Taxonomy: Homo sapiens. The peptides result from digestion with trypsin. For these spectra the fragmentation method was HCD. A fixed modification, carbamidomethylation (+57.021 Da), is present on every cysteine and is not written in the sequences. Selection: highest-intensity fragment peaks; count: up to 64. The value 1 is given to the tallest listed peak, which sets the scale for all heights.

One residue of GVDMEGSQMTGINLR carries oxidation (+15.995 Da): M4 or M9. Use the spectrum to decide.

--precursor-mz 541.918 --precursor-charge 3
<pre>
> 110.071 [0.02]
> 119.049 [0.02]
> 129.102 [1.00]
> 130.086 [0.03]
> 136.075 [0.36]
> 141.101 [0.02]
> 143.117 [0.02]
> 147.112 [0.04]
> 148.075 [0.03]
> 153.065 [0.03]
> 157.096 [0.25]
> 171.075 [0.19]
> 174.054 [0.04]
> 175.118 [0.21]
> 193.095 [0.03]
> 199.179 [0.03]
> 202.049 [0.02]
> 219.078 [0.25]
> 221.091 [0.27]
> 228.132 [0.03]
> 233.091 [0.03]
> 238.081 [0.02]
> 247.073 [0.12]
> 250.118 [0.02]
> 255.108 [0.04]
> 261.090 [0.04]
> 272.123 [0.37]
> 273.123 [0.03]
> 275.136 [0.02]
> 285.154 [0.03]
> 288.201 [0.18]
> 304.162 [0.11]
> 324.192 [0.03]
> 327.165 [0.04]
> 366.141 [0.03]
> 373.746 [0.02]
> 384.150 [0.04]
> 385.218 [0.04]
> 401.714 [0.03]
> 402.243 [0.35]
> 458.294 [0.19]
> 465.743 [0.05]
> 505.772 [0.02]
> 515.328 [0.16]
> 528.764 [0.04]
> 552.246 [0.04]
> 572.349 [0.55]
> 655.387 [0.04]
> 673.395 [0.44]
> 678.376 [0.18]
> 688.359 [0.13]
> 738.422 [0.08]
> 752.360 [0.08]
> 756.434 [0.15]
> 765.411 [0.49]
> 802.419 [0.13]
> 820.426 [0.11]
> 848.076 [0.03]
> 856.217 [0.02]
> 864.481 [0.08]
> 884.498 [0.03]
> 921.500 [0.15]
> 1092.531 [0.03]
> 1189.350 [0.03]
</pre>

Fits M9, not M4: y7 at 820.426 and y10 at 1092.531. It is on M9, making the peptide GVDMEGSQM[Oxidation]TGINLR.

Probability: 0.99
Marked peaks:
129.10 → a2
157.10 → b2
175.12 → y1
219.08 → internal-DM-CO
228.13 → internal-IN
247.07 → internal-DM
261.09 → internal-ME
272.12 → b3
285.15 → internal-GIN
288.20 → y2
385.22 → y3-NH3
401.71 → y7-H2O(2+)
402.24 → y3
465.74 → y8-H2O(2+)
515.33 → y4
572.35 → y5
655.39 → y6-H2O
673.40 → y6
756.43 → y7-CH4SO
802.42 → y7-H2O
820.43 → y7
1092.53 → y10